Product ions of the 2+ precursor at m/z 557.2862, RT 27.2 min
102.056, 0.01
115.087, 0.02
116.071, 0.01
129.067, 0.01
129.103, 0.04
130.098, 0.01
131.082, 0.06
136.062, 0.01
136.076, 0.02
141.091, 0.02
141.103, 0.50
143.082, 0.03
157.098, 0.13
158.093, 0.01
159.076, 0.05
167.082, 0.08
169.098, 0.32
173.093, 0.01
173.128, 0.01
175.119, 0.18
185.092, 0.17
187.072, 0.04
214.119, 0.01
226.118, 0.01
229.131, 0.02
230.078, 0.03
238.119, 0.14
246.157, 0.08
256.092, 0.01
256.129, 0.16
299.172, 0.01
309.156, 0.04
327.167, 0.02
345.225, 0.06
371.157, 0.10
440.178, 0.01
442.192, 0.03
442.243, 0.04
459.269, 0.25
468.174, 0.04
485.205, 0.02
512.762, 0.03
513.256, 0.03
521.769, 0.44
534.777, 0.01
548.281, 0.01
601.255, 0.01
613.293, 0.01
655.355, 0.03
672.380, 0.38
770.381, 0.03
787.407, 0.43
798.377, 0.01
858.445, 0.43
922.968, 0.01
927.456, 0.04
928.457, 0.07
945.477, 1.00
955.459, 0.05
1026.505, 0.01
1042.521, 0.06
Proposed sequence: APSADNVNVAR (prob. 99%)
Mods: none
Monoisotopic mass: 1112.5574 Da
Share of listed intensity explained: 92%
Cleavages seen: 9 of 10
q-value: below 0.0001
Protein: Probable elongation factor 1-beta (eEF1beta, O96827)
Position in protein: 44-54
Organism: Drosophila melanogaster
Measured neutral mass: 1112.558 Da
Order not shown by the fragments: N6-V7
Assigned peaks: {"175.119": "y1", "246.157": "y2", "345.225": "y3", "459.269": "y4", "672.380": "y6", "787.407": "y7", "858.445": "y8", "945.477": "y9", "1042.521": "y10", "521.769": "y10++", "169.098": "b2", "256.129": "b3", "327.167": "b4", "442.192": "b5", "158.093": "y1-NH3", "229.131": "y2-NH3", "442.243": "y4-NH3", "655.355": "y6-NH3", "770.381": "y7-NH3", "928.457": "y9-NH3", "512.762": "y10-H2O++", "513.256": "y10-NH3++", "238.119": "b3-H2O", "309.156": "b4-H2O", "141.103": "a2", "299.172": "a4", "548.281": "precursor-H2O++", "131.082": "internal-SA-CO", "157.098": "internal-PS-CO", "159.076": "internal-SA", "167.082": "internal-PS-H2O", "185.092": "internal-PS", "187.072": "internal-AD", "214.119": "internal-NV", "230.078": "internal-DN", "371.157": "internal-PSAD"}

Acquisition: Sample from Drosophila melanogaster. Digestion protease: trypsin. Tandem mass spectra were obtained on Q Exactive by means of HCD fragmentation.